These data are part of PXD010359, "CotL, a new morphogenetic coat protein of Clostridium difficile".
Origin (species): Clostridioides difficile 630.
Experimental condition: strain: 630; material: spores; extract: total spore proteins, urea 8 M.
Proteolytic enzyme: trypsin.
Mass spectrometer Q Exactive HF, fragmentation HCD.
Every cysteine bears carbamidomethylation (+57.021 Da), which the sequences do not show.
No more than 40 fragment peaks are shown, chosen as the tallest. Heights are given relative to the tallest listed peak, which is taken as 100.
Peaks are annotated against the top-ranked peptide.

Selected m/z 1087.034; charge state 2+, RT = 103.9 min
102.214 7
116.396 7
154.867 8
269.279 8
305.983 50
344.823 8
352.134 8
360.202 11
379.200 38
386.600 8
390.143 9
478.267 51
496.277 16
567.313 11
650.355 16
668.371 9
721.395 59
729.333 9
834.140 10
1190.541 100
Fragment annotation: 360.202 y3, 379.200 b4-H2O, 478.267 b5-H2O, 496.277 b5, 567.313 b6, 650.355 b7-H2O, 668.371 b7, 721.395 b8-H2O, 1190.541 y10
Proposed peptides:
1. (pyro)-QVVSVATAMIPFLENDDANR (90%)
Mods: cyclisation to pyroglutamate on the N-terminus; Chemical formula: C94H149N25O32S; Share of listed intensity explained: 70%; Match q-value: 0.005; Source protein: DNA-directed RNA polymerase subunit beta (rpoB, Q18CF1); Residues: 638-657; Protein's organism: Clostridioides difficile; Observed mass: 2172.053 Da